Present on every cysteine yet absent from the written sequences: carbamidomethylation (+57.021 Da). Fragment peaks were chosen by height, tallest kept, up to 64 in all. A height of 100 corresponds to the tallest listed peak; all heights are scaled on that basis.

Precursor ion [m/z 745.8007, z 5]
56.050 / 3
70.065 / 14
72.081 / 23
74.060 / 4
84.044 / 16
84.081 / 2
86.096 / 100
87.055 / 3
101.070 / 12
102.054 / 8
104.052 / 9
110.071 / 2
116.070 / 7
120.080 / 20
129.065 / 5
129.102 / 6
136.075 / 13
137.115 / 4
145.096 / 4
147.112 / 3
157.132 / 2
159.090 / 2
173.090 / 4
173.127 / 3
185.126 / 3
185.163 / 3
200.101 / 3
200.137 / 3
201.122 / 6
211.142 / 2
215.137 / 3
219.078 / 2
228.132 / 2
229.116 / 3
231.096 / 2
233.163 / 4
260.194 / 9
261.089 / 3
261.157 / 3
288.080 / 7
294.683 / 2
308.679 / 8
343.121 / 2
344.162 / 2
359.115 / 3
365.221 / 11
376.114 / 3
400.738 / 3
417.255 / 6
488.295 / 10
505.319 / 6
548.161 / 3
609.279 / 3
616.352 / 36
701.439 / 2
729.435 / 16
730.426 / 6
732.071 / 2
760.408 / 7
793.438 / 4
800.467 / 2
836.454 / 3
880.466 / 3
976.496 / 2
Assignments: [(147.11, "y1"), (74.06, "y1 2+"), (260.19, "y2"), (760.41, "y20 3+"), (793.44, "y21 3+"), (836.45, "y22 3+"), (417.26, "b3"), (488.30, "b4"), (616.35, "b5"), (308.68, "b5 2+"), (729.44, "b6"), (365.22, "b6 2+"), (800.47, "b7"), (400.74, "b7 2+"), (129.10, "y1-H2O"), (701.44, "a6"), (129.07, "internal-AG"), (145.10, "internal-AT-CO"), (157.13, "internal-LA-CO"), (173.09, "internal-AT"), (173.13, "internal-VT-CO"), (185.13, "internal-LA"), (200.10, "internal-AQ"), (200.14, "internal-NI-CO"), (201.12, "internal-VT"), (228.13, "internal-NI"), (229.12, "internal-EV"), (231.10, "internal-TE"), (233.16, "internal-LF-CO"), (261.09, "internal-ME"), (261.16, "internal-LF"), (288.08, "internal-GDD"), (359.12, "internal-AGDD"), (376.11, "internal-DME"), (70.07, "Imm-P"), (72.08, "Imm-V"), (84.04, "Imm-E-H2O"), (84.08, "Imm-K-NH3"), (86.10, "Imm-L/I"), (87.06, "Imm-N"), (101.07, "Imm-Q"), (102.05, "Imm-E"), (104.05, "Imm-M"), (110.07, "Imm-H"), (120.08, "Imm-F")]
Possible identities:
* RLFAQLAGDDMEVSATELMNILNKVVTRHPDLK: strong, 90%
PTMs: none; Share of listed intensity explained: 85%; Bonds covered: 10 of 32; Protein: Calpain small subunit 1 (CAPNS1, P04632); Neutral mass: 3723.967 Da; Order taken from the database: R1-F3, G8-M11, S14-D31

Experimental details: Organism of origin: Homo sapiens. Experimental condition: strain: U2OS; material: cells; method: SILAC labelling, Q Exactive. Protease used: trypsin. Method used for fragmentation: HCD.